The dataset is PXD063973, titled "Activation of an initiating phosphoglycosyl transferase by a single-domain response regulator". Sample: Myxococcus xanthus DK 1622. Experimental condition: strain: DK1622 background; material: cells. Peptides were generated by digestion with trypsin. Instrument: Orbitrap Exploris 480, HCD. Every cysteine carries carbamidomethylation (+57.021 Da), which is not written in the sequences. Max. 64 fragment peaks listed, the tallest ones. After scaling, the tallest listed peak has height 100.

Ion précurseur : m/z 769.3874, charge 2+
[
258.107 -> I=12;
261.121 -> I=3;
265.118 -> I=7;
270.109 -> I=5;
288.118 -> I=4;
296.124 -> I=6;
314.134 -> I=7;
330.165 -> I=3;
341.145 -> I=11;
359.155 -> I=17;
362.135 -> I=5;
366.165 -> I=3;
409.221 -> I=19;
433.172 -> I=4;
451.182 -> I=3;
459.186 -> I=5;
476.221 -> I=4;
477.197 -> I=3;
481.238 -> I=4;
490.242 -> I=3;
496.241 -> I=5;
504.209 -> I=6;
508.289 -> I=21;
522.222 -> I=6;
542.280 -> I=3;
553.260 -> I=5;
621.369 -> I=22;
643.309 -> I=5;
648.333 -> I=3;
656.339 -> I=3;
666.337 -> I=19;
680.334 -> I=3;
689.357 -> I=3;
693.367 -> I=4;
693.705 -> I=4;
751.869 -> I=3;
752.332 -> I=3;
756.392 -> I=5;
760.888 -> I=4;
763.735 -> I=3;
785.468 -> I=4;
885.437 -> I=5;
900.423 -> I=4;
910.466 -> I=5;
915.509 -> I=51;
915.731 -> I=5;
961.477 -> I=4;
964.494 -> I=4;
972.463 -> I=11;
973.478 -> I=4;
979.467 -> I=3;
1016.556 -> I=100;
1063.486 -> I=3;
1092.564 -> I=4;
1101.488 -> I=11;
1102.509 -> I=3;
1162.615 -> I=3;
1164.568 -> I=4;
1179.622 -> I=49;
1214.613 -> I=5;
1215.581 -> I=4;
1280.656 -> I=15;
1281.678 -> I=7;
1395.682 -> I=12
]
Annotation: {"409.221": "y3", "508.289": "y4", "621.369": "y5", "915.509": "y7", "1016.556": "y8", "1179.622": "y9", "1280.656": "y10", "1395.682": "y11", "258.107": "b3", "359.155": "b4", "522.222": "b5", "1162.615": "y9-NH3", "689.357": "y11-H2O(2+)", "341.145": "b4-H2O", "504.209": "b5-H2O", "752.332": "b7-H2O", "760.888": "parent-NH3(2+)", "265.118": "internal TY", "270.109": "internal ADT-H2O", "288.118": "internal ADT", "366.165": "internal TYT", "451.182": "internal ADTY"}
Suggested sequence: AADTYTFFIVYAR, 0.99
Mods: none; Chemical formula: C74H104N16O20; Calculated monoisotopic mass: 1536.7613 Da; Error: -0.7 ppm; Bonds covered: 8 of 12; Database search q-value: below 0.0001; Taxon: Myxococcus xanthus; Measured neutral mass: 1536.760 Da; Residues whose order the peaks leave open: Y11-R13